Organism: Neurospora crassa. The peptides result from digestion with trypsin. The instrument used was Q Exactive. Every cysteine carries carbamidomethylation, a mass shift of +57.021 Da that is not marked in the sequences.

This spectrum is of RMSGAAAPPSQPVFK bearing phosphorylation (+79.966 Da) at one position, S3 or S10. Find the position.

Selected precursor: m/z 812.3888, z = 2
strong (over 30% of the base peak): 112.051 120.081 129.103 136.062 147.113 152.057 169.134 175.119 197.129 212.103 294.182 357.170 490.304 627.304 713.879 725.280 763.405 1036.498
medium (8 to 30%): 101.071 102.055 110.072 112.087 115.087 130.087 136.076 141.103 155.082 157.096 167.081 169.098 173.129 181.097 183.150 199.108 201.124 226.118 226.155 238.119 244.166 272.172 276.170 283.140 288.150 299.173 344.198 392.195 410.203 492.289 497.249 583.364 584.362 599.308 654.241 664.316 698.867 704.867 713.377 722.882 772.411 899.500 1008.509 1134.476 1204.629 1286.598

S3, not S10, is consistent with b6 at 654.241, b7 at 725.280 and y8 at 899.500. S3 is the site: RMS[Phospho]GAAAPPSQPVFK.

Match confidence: 99%
Matched peaks: 129.103 is y1-H2O | 294.182 is y2 | 490.304 is y4 | 627.304 is b7-H3PO4 | 725.280 is b7 | 763.405 is p-H3PO4++ | 120.081 is imm. F | 147.113 is y1 | 1036.498 is b11-H3PO4 | 357.170 is b3-H3PO4 | 410.203 is internal PPSQ | 899.500 is y8 | 130.087 is y1-NH3 | 276.170 is y2-H2O | 101.071 is imm. Q | 654.241 is b6 | 112.087 is imm. R-NH3 | 288.150 is b2 | 344.198 is internal PVF | 1134.476 is b11